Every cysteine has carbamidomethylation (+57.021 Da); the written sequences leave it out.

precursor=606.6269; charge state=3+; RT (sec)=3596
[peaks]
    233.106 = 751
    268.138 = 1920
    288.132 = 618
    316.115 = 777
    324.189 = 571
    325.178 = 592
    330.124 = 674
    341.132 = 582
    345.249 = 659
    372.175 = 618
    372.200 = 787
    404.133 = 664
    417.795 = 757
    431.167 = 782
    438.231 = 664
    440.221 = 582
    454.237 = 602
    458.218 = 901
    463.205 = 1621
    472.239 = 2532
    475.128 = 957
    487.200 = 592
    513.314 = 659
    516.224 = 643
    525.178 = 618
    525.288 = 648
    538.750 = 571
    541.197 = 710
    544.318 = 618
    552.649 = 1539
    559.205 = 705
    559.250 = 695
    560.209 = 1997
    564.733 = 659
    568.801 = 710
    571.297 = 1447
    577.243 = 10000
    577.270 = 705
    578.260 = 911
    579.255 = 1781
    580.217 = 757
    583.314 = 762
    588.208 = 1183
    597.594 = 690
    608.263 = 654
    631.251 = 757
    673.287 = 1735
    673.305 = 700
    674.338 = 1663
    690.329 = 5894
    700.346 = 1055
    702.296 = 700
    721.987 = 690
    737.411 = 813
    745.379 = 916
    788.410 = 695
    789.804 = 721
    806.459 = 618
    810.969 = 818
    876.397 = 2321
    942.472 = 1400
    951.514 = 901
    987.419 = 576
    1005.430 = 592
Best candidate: LTQEVLEEWLNCQR
Estimated confidence: very likely
Modifications: only the fixed ones | Monoisotopic mass: 1816.8778 Da | Precursor error: -10.4 ppm | Share of listed intensity explained: 40% | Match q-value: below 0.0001 | Stretches of unproven order: L1-E4, L6-E7, C12-R14
Identified fragments:
y(3) 463.205
y(4) 577.243
y(5) 690.329
y(6) 876.397
y(7) 1005.430
b(4) 472.239
b(5) 571.297
b(8) 942.472
y(5)-17 673.305
b(4)-18 454.237
internal-LEE 372.175
internal-TQEV 458.218

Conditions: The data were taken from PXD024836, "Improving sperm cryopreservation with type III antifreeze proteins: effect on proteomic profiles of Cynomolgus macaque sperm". Sample conditions: organism: Macaca fascicularis; material: sperm. Digested with trypsin. Note that the instrument was timsTOF Pro.